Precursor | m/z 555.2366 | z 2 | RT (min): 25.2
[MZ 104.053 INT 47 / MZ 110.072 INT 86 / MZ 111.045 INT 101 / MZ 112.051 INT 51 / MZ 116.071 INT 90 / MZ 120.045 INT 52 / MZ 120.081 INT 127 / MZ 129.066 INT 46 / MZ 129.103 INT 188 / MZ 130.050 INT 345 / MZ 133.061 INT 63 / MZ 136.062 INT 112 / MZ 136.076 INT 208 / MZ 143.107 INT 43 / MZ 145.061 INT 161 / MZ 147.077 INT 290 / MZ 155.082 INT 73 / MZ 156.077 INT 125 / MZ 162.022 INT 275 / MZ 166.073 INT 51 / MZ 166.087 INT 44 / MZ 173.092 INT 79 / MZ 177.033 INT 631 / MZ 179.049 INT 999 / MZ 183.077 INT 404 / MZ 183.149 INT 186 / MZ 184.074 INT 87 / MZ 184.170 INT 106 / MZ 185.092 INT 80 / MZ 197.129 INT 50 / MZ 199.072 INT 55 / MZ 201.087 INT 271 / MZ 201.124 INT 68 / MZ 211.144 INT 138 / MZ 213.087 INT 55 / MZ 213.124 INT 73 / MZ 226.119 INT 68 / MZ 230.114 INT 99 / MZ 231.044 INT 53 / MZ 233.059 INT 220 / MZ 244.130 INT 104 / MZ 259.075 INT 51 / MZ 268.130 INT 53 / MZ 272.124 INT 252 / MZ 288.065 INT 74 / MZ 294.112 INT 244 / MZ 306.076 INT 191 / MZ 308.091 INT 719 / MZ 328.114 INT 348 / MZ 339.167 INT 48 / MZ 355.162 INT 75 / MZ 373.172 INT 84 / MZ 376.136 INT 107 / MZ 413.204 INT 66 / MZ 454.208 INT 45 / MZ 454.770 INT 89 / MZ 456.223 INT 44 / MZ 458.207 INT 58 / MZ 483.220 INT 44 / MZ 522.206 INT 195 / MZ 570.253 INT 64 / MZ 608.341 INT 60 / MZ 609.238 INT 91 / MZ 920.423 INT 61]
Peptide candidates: {"(+42.01)-SAATQSPMM(+15.99)Q": "95%"}
Calculated monoisotopic mass: 1108.4529 Da | Mass error: +5.2 ppm | Matched intensity: 31% | Source protein: BAG family molecular chaperone regulator 3 (Bag3, Q9JLV1) | Residues: 2-11 | Protein's organism: Mus musculus | Order taken from the database: P7-M8
Peak labels: 147.08: y1 +Q; 294.11: y2 +M(+15.99); 522.21: y4 +PM; 609.24: y5 +S; 130.05: b1 +(+42.01)-S; 201.09: b2 +A; 272.12: b3 +A; 373.17: b4 +T; 129.07: y1-H2O; 230.11: y2-CH4SO; 458.21: y4-CH4SO; 183.08: b2-H2O; 355.16: b4-H2O; 483.22: b5-H2O; 570.25: b6-H2O; 173.09: a2; 244.13: a3; 376.14: PMM(+15.99) internal; 104.05: imm M

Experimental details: In terms of species, the sample is from Mus musculus. Enzyme field: none; sample not digested. The technique used to fragment the peptides was HCD.